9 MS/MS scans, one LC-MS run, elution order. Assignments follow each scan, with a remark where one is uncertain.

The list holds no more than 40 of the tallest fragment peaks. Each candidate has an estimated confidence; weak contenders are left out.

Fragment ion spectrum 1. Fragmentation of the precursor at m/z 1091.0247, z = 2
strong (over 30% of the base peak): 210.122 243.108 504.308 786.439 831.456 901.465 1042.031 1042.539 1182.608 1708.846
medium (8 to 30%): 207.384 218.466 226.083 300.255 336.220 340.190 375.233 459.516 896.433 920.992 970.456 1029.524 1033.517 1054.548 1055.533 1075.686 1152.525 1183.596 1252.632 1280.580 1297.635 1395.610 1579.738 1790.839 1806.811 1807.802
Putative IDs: {"LEPHASMESGLQDPVNTKLD": 0.70}
Annotation:
- b3, 340.190
- y7, 786.439
- y8, 901.465
- y9, 1029.524
- b11, 1152.525
- y11-NH3, 1182.608
- b12, 1280.580
- b13, 1395.610
- b17, 1806.811
- b17 iso1, 1807.802

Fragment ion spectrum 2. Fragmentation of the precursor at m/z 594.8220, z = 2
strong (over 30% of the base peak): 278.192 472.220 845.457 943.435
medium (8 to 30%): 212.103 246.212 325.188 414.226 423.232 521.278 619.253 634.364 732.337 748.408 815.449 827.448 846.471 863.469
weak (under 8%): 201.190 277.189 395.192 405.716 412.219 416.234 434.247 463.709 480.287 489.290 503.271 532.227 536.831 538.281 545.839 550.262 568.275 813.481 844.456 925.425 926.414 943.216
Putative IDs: {"IK[Label:2H(4)]PNLSSS[Phospho]PR[Label:13C(6)]": 0.95}
Modifications: a SILAC label on K2, phosphorylation on S8 and a heavy SILAC label on R10 | Theoretical neutral mass: 1187.6309 Da | Precursor mass error: -1.2 ppm | Stretches of unproven order: P3-N4, S7-S8, P9-R10
Annotation:
- internal PN, 212.103
- b2, 246.212
- b5-NH3 2+, 277.189
- y2, 278.192
- internal PNL, 325.188
- internal PNLS, 412.219
- y8-H3PO4 2+, 423.232
- y4-H3PO4, 434.247
- y8-NH3 2+, 463.709
- y8 2+, 472.220
- y9-H3PO4 2+, 489.290
- y5-H3PO4, 521.278
- y4, 532.227
- y9 2+, 538.281
- precursor-H3PO4 2+, 545.839
- y5, 619.253
- y6-H3PO4, 634.364
- y6, 732.337
- y7-H3PO4, 748.408
- b8-H3PO4, 813.481
- y8-H3PO4, 845.457
- y8-H2O, 925.425
- y8-NH3, 926.414
- y8, 943.435

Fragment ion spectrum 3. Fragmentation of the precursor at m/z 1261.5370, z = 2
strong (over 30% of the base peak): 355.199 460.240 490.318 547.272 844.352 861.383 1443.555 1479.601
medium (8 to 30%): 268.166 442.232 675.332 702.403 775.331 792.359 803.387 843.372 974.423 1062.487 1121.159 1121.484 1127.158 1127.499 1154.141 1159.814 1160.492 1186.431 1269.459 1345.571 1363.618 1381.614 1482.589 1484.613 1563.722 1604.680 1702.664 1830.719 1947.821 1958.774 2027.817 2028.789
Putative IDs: {"QGADR[Label:13C(6)]EES[Phospho]PM[Oxidation]TGVC[Carbamidomethyl]VQQSPVASS": 0.90}
Modifications: a heavy SILAC label on R5, phosphorylation on S8, oxidation on M10 and carbamidomethylation on C14 | Theoretical neutral mass: 2521.0558 Da | Precursor mass error: +1.5 ppm | Stretches of unproven order: Q1-E7, P9-V13, C14-V15, P19-S23
Annotation:
- internal PVA, 268.166
- internal SPVA, 355.199
- y5-H2O, 442.232
- y5, 460.240
- y6, 547.272
- y7, 675.332
- b7-NH3, 775.331
- b7, 792.359
- y8, 803.387
- b8-H3PO4, 861.383
- y10, 1062.487
- y21-NH3 2+, 1160.492
- b13-NH3, 1443.555
- y15, 1563.722
- b15-NH3, 1702.664
- b16-NH3, 1830.719
- b17-NH3, 1958.774

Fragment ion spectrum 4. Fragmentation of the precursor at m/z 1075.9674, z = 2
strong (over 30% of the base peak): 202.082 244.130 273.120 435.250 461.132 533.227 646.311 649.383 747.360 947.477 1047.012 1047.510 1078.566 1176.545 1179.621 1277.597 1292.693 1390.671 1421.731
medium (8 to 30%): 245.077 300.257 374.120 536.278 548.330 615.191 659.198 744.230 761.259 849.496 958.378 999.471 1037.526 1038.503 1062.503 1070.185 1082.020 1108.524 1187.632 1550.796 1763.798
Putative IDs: {"NSADDEELTNDSLTLSQS[Phospho]K[Label:2H(4)]": 0.95}
Modifications: phosphorylation on S18 and a SILAC label on K19 | Theoretical neutral mass: 2149.9202 Da | Precursor mass error: +0.0 ppm | Stretches of unproven order: N1-S2, D5-E7, S12-L13, S16-K19
Annotation:
- b2, 202.082
- internal DE, 245.077
- b3, 273.120
- internal DEE, 374.120
- y4-H3PO4, 435.250
- y4, 533.227
- y5-H3PO4, 548.330
- b6-NH3, 615.191
- y5, 646.311
- y6-H3PO4, 649.383
- b7-NH3, 744.230
- y6, 747.360
- b7, 761.259
- y8-H3PO4, 849.496
- y8, 947.477
- y9, 1062.503
- y10-H3PO4, 1078.566
- y10, 1176.545
- y11-H3PO4, 1179.621
- y11, 1277.597
- y12-H3PO4, 1292.693
- y12, 1390.671
- y13-H3PO4, 1421.731
- y14-H3PO4, 1550.796
- y15, 1763.798

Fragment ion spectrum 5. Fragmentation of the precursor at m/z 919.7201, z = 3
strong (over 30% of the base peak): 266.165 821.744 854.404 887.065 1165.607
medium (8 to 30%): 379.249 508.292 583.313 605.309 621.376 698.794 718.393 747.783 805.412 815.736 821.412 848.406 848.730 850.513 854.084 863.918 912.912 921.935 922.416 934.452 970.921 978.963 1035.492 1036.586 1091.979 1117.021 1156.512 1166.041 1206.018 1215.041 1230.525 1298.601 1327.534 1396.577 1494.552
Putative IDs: {"DSGSDQDLDGAGVR[Label:13C(6)]ASDLEDEES[Phospho]AAR[Label:13C(6)]": 0.45, "DSGSDQDLDGAGVR[Label:13C(6)]AS[Phospho]DLEDEESAAR[Label:13C(6)]": 0.10}
The fragments leave the site open.
Annotation for the first candidate:
- y17-H3PO4 2+, 863.918
- precursor-H3PO4 3+, 887.065
- y17 2+, 912.912
- y20-H3PO4 2+, 1035.492
- y22 2+, 1206.018

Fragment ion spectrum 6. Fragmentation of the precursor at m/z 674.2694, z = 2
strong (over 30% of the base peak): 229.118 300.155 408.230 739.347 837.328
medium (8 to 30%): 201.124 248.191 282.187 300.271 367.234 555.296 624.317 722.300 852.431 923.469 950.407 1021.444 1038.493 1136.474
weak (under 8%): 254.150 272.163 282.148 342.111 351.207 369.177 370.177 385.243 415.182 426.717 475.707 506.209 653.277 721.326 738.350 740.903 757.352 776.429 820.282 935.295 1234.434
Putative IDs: {"LDALDS[Phospho]FGS[Phospho]TR[Label:13C(6)]": 0.90, "LDALDS[Phospho]FGST[Phospho]R[Label:13C(6)]": 0.05}
The fragments leave the site open.
Modifications: phosphorylation on S6, phosphorylation on S9 and a heavy SILAC label on R11 | Theoretical neutral mass: 1346.5252 Da | Precursor mass error: -0.7 ppm | Stretches of unproven order: G8-S9, T10-R11
Annotation for the first candidate:
- a2, 201.124
- b2, 229.118
- a3, 272.163
- b3-H2O, 282.148
- y2, 282.187
- b3, 300.155
- y3-H3PO4, 351.207
- y4-H3PO4, 408.230
- internal DALD, 415.182
- y8-H3PO4 2+, 475.707
- y4, 506.209
- y5-H3PO4, 555.296
- y5, 653.277
- y6-H3PO4, 722.300
- y6, 820.282
- y7-H3PO4, 837.328
- y7, 935.295
- y8-H3PO4, 950.407
- y9-H3PO4, 1021.444
- y10-H3PO4, 1136.474
- y10, 1234.434

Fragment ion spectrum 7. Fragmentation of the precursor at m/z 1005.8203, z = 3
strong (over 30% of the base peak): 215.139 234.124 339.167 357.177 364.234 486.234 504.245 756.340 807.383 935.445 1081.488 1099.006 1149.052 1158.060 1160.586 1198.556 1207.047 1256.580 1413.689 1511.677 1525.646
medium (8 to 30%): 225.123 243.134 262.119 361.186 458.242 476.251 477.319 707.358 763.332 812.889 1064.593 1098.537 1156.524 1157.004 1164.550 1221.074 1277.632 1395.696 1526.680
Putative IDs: {"LLHLLLDDMPVK[Label:2H(4)]PYS[Phospho]DGEGGIEDENR[Label:13C(6)]": 0.70}
Annotation:
- b3, 364.234
- b4, 477.319
- y14-H3PO4 2+, 763.332
- b9, 1064.593
- y10, 1081.488
- y20 2+, 1157.004
- y21-H3PO4 2+, 1164.550
- y22-H3PO4 2+, 1221.074
- y23-H3PO4 2+, 1277.632
- y14-H3PO4, 1525.646

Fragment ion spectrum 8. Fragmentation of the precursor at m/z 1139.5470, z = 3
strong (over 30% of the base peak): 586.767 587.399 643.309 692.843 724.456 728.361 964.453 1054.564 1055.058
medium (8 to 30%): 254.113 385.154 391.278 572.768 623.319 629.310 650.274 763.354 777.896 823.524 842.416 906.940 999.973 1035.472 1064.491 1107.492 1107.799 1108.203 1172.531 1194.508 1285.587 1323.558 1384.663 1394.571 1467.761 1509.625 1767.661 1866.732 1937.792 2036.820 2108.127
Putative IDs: {"S[Phospho]PSMPSLNQTWPELNQSSEDTAIVHPVPIR[Label:13C(6)]": 0.55}
Annotation:
- b3-H3PO4, 254.113
- b4-H3PO4, 385.154
- y3, 391.278
- y5, 587.399
- y6, 724.456
- y7, 823.524
- y19 2+, 1054.564
- y19 2+ iso1, 1055.058
- y26 2+, 1467.761
- y19, 2108.127

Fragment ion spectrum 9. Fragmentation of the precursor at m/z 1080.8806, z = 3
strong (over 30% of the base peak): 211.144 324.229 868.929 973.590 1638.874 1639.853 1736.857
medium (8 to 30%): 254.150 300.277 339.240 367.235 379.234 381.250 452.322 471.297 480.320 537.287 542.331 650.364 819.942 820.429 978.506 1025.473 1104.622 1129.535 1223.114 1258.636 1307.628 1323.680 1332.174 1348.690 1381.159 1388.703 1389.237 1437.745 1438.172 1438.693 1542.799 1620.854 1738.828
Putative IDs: {"GVPIIFADELDDSK[Label:2H(4)]PPPSSS[Phospho]MPLILQEEK[Label:2H(4)]": 0.35, "GVPIIFADELDDSK[Label:2H(4)]PPPS[Phospho]SSMPLILQEEK[Label:2H(4)]": 0.30, "GVPIIFADELDDSK[Label:2H(4)]PPPSS[Phospho]SMPLILQEEK[Label:2H(4)]": 0.25}
The fragments leave the site open.
Annotation for the first candidate:
- internal PI, 211.144
- b3, 254.150
- internal PII, 324.229
- a4, 339.240
- b4, 367.235
- a5, 452.322
- internal PIIF, 471.297
- b5, 480.320
- y4, 537.287
- internal PIIFA, 542.331
- y5, 650.364
- y15-H3PO4 2+, 819.942
- y15 2+, 868.929
- y8, 973.590
- y17 2+, 978.506
- y9, 1104.622
- y22-H3PO4 2+, 1223.114
- y23-H3PO4 2+, 1258.636
- y23 2+, 1307.628
- y24-H3PO4 2+, 1332.174
- y24 2+, 1381.159
- y25-H3PO4 2+, 1388.703
- y15-H3PO4, 1638.874
- y15, 1736.857

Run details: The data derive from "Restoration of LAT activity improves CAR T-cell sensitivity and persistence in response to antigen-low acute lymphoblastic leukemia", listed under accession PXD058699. Species of origin: Homo sapiens. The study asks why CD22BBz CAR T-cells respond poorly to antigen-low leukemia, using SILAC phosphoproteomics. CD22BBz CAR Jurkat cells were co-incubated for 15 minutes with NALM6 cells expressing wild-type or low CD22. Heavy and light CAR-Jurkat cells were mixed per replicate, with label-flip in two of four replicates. Conditions of this sample: strain: Jurkat (CD22BBz CAR clone) co-incubated with NALM6; material: cells; time: 15 min co-incubation; extract: phosphopeptides (TiO2 and Fe-NTA enrichment); fraction: high pH fraction 5. Protease for the digest: trypsin. Run on Q Exactive HF-X, fragmented with HCD.